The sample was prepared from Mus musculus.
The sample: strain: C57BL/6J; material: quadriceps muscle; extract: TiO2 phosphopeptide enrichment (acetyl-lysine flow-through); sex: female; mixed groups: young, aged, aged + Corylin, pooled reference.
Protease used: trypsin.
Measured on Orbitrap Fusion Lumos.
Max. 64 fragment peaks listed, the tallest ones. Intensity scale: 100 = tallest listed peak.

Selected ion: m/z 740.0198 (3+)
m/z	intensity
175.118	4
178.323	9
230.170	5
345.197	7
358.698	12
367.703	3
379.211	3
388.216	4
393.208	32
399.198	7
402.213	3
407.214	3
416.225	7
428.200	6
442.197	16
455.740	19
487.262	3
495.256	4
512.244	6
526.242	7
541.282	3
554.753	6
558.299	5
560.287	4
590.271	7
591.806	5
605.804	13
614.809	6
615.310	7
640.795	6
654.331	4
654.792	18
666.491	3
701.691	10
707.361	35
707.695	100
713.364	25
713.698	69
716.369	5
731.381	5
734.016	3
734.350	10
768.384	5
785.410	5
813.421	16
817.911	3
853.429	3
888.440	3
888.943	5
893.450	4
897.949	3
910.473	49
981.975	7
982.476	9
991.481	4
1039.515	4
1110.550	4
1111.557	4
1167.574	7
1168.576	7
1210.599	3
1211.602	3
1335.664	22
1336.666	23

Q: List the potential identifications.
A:
1. [+229.1629]-DSGARS[+79.9663]PAGAEPPSAAAPSGR, 99%

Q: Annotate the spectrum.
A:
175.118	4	y1
178.323	9	unknown
230.170	5	cleaved tag
345.197	7	b1
358.698	12	b5²⁺
367.703	3	unknown
379.211	3	unknown
388.216	4	unknown
393.208	32	b6-H3PO4²⁺
399.198	7	y4-NH3
402.213	3	unknown
407.214	3	y9²⁺
416.225	7	y4
428.200	6	unknown
442.197	16	b6²⁺
455.740	19	y10²⁺
487.262	3	y5
495.256	4	internal-PPSAAA
512.244	6	unknown
526.242	7	b8²⁺
541.282	3	unknown
554.753	6	b9²⁺
558.299	5	y6
560.287	4	b4
590.271	7	b10²⁺
591.806	5	unknown
605.804	13	b11-H3PO4²⁺
614.809	6	unknown
615.310	7	unknown
640.795	6	unknown
654.331	4	b12-H3PO4²⁺
654.792	18	b11²⁺
666.491	3	unknown
701.691	10	unknown
707.361	35	parent-H3PO4³⁺
707.695	100	unknown
713.364	25	unknown
713.698	69	unknown
716.369	5	y8
731.381	5	unknown
734.016	3	parent-H2O³⁺
734.350	10	parent-NH3³⁺
768.384	5	unknown
785.410	5	b6-H3PO4
813.421	16	y9
817.911	3	unknown
853.429	3	unknown
888.440	3	y20-H3PO4²⁺
888.943	5	y20-H3PO4²⁺ M+1
893.450	4	y10-NH3
897.949	3	unknown
910.473	49	y10
981.975	7	unknown
982.476	9	unknown
991.481	4	unknown
1039.515	4	y11
1110.550	4	y12
1111.557	4	y12 M+1
1167.574	7	y13
1168.576	7	y13 M+1
1210.599	3	b11-H3PO4
1211.602	3	b11-H3PO4 M+1
1335.664	22	y15
1336.666	23	y15 M+1